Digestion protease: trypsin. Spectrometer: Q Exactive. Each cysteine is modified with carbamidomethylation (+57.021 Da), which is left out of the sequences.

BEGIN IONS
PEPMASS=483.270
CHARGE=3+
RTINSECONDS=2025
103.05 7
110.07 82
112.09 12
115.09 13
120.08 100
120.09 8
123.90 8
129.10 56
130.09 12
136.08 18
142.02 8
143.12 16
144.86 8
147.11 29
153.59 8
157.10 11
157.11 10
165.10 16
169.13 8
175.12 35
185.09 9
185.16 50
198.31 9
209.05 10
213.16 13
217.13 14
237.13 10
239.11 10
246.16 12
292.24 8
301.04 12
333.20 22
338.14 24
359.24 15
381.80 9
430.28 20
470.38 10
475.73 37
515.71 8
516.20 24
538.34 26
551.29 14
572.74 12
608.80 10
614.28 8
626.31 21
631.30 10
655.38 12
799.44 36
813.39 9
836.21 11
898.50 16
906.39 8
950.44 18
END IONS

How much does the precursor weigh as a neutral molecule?
1446.788 Da, calculated as (m/z − 1.00728) × 3.

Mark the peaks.
* 110.07 = immonium H
* 112.09 = immonium R-17
* 157.11 = y(1)-18
* 175.12 = y(1)
* 185.16 = a(2)
* 213.16 = b(2)
* 246.16 = y(2)
* 338.14 = internal AEH
* 359.24 = y(3)
* 430.28 = y(4)
* 655.38 = y(6)
* 799.44 = y(8)

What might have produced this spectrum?
VLAEHVGSPQALAR - 0.99

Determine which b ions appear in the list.
b2.